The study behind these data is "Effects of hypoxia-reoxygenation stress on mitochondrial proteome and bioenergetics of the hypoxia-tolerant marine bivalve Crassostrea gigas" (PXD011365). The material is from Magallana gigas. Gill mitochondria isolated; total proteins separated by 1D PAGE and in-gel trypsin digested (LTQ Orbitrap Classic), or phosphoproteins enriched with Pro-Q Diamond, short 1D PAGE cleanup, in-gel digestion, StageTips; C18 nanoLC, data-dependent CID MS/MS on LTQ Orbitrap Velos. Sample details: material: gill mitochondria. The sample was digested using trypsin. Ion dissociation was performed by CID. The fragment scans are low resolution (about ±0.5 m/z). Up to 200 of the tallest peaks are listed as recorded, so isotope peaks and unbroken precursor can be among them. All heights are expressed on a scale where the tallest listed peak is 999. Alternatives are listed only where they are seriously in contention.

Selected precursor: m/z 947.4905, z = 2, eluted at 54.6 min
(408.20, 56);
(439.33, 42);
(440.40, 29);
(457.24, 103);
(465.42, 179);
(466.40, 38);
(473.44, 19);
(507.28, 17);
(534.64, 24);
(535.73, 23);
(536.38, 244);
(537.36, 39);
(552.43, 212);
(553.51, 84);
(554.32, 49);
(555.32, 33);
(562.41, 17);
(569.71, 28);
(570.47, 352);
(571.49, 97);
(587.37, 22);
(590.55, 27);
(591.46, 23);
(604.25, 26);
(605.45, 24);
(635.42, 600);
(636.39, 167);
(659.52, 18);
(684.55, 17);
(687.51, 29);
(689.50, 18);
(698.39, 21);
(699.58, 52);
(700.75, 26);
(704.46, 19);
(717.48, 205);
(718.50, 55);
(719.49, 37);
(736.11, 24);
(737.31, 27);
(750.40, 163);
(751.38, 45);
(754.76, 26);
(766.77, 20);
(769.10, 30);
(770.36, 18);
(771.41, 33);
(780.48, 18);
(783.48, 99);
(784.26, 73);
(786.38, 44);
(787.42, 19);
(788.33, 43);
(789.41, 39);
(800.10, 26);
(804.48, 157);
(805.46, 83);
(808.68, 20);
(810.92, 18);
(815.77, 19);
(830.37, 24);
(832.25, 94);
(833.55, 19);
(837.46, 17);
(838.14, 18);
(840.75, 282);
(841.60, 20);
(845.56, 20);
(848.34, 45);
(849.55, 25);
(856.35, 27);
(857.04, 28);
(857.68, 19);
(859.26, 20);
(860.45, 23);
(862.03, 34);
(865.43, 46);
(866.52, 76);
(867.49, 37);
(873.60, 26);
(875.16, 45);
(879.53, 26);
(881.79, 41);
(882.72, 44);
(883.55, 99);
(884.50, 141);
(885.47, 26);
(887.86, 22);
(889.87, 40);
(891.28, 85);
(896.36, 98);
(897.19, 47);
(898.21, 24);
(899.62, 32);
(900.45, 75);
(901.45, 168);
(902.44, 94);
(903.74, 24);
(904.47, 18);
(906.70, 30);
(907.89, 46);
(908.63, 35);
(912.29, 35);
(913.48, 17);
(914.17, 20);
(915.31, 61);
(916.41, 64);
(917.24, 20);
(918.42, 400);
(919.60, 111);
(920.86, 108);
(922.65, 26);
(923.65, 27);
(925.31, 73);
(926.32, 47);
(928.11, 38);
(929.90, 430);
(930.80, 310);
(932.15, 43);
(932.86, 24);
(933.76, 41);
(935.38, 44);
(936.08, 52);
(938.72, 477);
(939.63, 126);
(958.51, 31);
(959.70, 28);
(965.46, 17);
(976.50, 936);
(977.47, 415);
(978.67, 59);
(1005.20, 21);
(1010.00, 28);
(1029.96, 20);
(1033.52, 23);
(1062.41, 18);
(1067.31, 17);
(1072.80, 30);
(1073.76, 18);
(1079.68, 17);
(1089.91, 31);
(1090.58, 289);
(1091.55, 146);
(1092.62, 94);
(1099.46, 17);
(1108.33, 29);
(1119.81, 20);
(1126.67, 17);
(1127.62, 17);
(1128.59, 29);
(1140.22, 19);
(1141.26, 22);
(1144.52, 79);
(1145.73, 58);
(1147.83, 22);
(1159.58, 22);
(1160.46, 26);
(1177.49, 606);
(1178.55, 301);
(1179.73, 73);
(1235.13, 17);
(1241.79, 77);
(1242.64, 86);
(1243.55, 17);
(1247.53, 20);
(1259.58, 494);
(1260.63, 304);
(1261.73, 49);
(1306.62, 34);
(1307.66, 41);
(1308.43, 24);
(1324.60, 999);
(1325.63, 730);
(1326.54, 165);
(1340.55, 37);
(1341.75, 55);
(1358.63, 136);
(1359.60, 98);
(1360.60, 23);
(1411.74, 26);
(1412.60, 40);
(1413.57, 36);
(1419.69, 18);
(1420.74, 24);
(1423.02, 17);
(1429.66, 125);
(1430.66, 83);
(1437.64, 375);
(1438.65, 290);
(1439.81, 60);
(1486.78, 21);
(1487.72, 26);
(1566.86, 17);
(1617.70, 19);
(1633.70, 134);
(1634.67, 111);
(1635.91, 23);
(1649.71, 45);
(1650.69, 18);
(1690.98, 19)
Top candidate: LTNKIFSNPEDVAGFGGK, probability 99%
Chemical formula: C85H132N22O27
Monoisotopic mass: 1892.9632 Da
Intensity explained: 67%
Residues the ladder does not order: G16-K18
Ion assignments: 408.20 (y4); 465.42 (y5); 536.38 (y6); 635.42 (y7); 750.40 (y8); 879.53 (y9); 976.50 (y10); 1090.58 (y11); 1177.49 (y12); 1324.60 (y13); 1437.64 (y14); 783.48 (y15^2+); 840.75 (y16^2+); 891.28 (y17^2+); 457.24 (b4); 570.47 (b5); 717.48 (b6); 804.48 (b7); 918.42 (b8); 1144.52 (b10); 1259.58 (b11); 1358.63 (b12); 1429.66 (b13); 1486.78 (b14); 1633.70 (b15); 958.51 (y10-H2O); 1159.58 (y12-H2O); 1306.62 (y13-H2O); 1307.66 (y13-NH3); 1420.74 (y14-NH3); 439.33 (b4-H2O); 552.43 (b5-H2O); 699.58 (b6-H2O); 900.45 (b8-H2O); 901.45 (b8-NH3); 1242.64 (b11-NH3); 1341.75 (b12-NH3); 1411.74 (b13-H2O); 938.72 (prec-H2O^2+); 466.40 (y5 iso1); 537.36 (y6 iso1); 571.49 (b5 iso1); 636.39 (y7 iso1); 700.75 (b6-H2O iso1); 718.50 (b6 iso1); 751.38 (y8 iso1); 805.46 (b7 iso1); 902.44 (b8-NH3 iso1); 919.60 (b8 iso1); 977.47 (y10 iso1); 1091.55 (y11 iso1); 1178.55 (y12 iso1); 1243.55 (b11-NH3 iso1); 1260.63 (b11 iso1); 1325.63 (y13 iso1); 1359.60 (b12 iso1); 1430.66 (b13 iso1); 1438.65 (y14 iso1); 1634.67 (b15 iso1)